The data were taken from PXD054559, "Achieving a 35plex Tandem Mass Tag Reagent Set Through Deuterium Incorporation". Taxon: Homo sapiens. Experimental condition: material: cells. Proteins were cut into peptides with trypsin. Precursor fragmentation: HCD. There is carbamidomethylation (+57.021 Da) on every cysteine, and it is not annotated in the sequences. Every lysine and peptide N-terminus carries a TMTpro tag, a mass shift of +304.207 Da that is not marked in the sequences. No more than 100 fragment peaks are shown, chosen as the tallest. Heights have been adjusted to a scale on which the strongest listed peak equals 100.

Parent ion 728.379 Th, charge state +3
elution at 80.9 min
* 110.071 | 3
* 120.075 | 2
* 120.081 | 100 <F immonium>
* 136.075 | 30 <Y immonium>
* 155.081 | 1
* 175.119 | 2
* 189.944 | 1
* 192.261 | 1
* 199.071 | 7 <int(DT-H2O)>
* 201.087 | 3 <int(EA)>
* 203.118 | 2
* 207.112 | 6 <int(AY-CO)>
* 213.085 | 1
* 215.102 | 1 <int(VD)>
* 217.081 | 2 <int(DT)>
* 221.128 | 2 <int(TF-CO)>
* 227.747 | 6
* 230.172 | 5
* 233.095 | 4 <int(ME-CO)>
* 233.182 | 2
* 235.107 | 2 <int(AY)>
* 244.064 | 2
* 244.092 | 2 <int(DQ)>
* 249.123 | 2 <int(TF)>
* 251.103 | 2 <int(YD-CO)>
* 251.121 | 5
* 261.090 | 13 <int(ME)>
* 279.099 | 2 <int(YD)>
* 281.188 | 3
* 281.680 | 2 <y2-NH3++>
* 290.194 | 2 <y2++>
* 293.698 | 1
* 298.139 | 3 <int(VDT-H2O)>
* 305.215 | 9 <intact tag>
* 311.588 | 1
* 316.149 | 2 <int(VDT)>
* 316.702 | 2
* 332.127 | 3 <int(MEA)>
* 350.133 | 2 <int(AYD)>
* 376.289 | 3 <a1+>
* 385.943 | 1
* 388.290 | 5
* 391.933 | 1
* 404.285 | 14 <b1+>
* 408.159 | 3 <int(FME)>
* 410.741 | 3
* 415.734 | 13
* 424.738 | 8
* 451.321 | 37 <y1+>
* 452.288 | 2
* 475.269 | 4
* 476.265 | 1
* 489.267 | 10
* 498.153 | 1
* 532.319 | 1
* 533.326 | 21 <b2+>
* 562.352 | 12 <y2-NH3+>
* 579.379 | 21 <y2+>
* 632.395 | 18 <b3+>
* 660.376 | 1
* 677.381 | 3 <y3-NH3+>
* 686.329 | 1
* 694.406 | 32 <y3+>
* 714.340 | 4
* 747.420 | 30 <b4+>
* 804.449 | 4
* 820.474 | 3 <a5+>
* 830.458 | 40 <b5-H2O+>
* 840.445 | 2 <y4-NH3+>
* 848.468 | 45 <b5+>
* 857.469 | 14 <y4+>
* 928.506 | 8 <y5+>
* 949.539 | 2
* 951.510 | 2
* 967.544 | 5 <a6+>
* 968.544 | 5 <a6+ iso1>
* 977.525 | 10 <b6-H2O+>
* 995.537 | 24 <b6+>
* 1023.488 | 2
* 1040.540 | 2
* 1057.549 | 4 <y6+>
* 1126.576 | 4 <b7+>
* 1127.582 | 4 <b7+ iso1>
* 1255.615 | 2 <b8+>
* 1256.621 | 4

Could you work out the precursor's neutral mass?
In daltons, 2182.115, from (m/z − 1.00728) × 3.

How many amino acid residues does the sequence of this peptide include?
Peptide length = 13 residues.

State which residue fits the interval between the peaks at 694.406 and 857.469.
The separation is 163.063, consistent with tyrosine (Y) at residue mass 163.063.

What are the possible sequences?
VEVDTFMEAYDQK [secure]

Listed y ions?
y1, y2, y3, y4, y5 and y6.